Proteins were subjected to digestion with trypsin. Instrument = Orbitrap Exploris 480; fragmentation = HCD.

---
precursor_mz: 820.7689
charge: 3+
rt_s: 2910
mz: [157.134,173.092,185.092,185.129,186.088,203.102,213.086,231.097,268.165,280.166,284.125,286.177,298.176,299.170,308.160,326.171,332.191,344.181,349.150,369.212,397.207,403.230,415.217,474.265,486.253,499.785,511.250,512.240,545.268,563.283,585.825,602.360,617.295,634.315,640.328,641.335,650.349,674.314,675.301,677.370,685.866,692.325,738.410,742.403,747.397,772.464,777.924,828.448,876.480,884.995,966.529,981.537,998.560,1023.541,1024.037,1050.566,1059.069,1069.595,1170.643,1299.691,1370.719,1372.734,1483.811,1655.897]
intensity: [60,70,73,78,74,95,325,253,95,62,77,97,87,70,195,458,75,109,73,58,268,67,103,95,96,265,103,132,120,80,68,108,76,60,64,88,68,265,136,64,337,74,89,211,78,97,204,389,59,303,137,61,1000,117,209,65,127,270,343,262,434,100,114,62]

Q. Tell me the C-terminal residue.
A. Lysine, symbol K.

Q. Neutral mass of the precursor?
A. 2459.285 Da; that is (m/z − 1.00728) times 3.

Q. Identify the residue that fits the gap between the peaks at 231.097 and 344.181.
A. They sit 113.084 apart, and that matches leucine or isoleucine (L/I) (residue mass 113.084).

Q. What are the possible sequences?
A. {"ETIANYLTAIAETAPEAVKAAANK": 0.99}

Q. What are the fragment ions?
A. 157.13 IA-CO internal, 173.09 TA internal, 185.13 IA internal, 186.09 AN internal, 203.10 a2, 213.09 b2-H2O, 231.10 b2, 268.17 TIA-H2O internal, 286.18 TIA internal, 299.17 IAN internal, 326.17 b3-H2O, 332.19 y3, 344.18 b3, 349.15 ANY internal, 397.21 b4-H2O, 403.23 y4, 415.22 b4, 474.27 y5, 499.79 y10(2+), 511.25 b5-H2O, 512.24 b5-NH3, 585.83 y12(2+), 602.36 y6, 641.34 y13-H2O(2+), 650.35 y13(2+), 674.31 b6-H2O, 675.30 b6-NH3, 685.87 y14(2+), 692.33 b6, 742.40 y15(2+), 772.46 y8, 777.92 y16(2+), 828.45 y17(2+), 876.48 y18-NH3(2+), 885.00 y18(2+), 966.53 y19(2+), 981.54 y10-NH3, 998.56 y10, 1023.54 y20(2+), 1024.04 y20(2+)+i, 1059.07 y21(2+), 1069.60 y11, 1170.64 y12, 1299.69 y13, 1370.72 y14, 1483.81 y15, 1655.90 y17

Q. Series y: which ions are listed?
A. y3, y4, y5, y6, y8, y10, y11, y12, y13, y14, y15, y16, y17, y18, y19, y20 and y21.

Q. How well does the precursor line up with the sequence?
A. Calc. m/z 820.7709, error -2.4 ppm.

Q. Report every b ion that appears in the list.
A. b2, b3, b4 and b6.

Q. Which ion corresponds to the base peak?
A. The signal at m/z 998.560 is annotated y10: the last 10 residues (PEAVKAAANK), charge 1+.